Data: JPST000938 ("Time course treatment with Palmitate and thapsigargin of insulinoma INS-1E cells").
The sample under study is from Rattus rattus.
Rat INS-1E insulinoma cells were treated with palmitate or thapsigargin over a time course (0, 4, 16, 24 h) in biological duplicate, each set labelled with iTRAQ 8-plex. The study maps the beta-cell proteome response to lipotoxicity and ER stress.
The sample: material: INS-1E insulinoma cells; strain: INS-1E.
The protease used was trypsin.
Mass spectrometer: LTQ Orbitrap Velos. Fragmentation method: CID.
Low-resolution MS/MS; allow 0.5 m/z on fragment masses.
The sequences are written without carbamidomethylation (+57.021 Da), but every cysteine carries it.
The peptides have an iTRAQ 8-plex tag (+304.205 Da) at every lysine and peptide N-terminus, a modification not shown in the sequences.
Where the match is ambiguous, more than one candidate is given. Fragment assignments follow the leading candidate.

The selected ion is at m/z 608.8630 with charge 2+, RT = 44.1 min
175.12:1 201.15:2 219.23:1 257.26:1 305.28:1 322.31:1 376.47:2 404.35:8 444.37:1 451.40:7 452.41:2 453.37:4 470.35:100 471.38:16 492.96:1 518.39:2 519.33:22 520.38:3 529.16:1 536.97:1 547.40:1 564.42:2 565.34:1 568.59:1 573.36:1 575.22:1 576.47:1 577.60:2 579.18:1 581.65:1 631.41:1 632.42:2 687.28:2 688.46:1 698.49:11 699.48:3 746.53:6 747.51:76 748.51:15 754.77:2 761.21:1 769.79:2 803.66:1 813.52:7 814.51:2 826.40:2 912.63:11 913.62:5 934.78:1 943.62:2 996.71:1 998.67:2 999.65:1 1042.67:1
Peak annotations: y4 (470.35); y6 +LD (698.49); y7 +D (813.52); b1 +V (404.35); b2 +D (519.33); b3 +L (632.42); b4 +D (747.51); y4-NH3 (453.37); y4 isotope (471.38); b2 isotope (520.38); y6 isotope (699.48); b4 isotope (748.51); y7 isotope (814.51)
Best hit: VDLDPVVR (almost certain)
Elemental formula: C47[13C]7H93N14[15N]O16 | Theoretical neutral mass: 1215.7130 Da | Precursor mass error: -1.3 ppm | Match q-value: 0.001 | From protein: Coiled-coil domain containing 71-like (Ccdc71l, F1M119) | Position in protein: 200-207 | Measured neutral mass: 1215.711 Da